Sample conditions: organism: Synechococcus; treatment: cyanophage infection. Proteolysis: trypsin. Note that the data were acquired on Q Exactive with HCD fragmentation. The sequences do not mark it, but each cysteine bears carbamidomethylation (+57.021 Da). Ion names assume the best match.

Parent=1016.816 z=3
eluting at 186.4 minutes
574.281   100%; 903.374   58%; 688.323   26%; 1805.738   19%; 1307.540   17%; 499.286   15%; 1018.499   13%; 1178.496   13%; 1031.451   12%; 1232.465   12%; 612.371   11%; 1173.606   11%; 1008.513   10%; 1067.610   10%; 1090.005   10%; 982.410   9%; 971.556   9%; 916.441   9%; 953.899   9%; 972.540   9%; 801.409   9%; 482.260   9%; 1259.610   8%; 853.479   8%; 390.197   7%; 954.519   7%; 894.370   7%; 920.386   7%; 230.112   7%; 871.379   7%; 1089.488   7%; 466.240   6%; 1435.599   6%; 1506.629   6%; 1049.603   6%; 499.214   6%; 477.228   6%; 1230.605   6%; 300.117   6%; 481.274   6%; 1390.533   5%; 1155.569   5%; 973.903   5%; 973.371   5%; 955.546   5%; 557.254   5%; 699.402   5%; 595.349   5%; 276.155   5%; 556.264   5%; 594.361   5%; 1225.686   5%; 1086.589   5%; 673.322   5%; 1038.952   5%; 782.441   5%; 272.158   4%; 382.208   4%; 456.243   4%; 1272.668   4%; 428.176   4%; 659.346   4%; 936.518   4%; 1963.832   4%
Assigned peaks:
y(2) 276.155
y(3) 390.197
y(4) 477.228
y(5) 574.281
y(6) 688.323
y(7) 801.409
y(8) 916.441
y(9) 1031.451
y(10) 1178.496
y(11) 1307.540
y(12) 1435.599
y(13) 1506.629
y(16) 1805.738
y(16)++ 903.374
y(17)++ 953.899
y(18) 1963.832
y(18)++ 982.410
y(19)++ 1038.952
b(3) 272.158
b(5) 499.286
b(6) 612.371
b(7) 699.402
b(10) 972.540
y(4)-H2O++ 230.112
y(5)-NH3 557.254
y(16)-CH4SO++ 871.379
y(16)-H2O++ 894.370
y(18)-NH3++ 973.903
b(4)-H2O 382.208
b(5)-H2O 481.274
b(5)-NH3 482.260
b(6)-H2O 594.361
b(6)-NH3 595.349
b(8)-H2O 782.441
b(9)-H2O 853.479
b(10)-H2O 954.519
b(11)-H2O 1067.610
b(13)-H2O 1225.686
int. PSD 300.117
int. PSNE 428.176
int. PSDAQ 499.214
Likeliest peptide: GLTQVLSTATLGTPSDAQEM(ox)DDLNPSNEK [0.99]
Molecular formula: C125H206N34O52S; Monoisotopic mass: 3047.4241 Da; Bond coverage: 20 of 28; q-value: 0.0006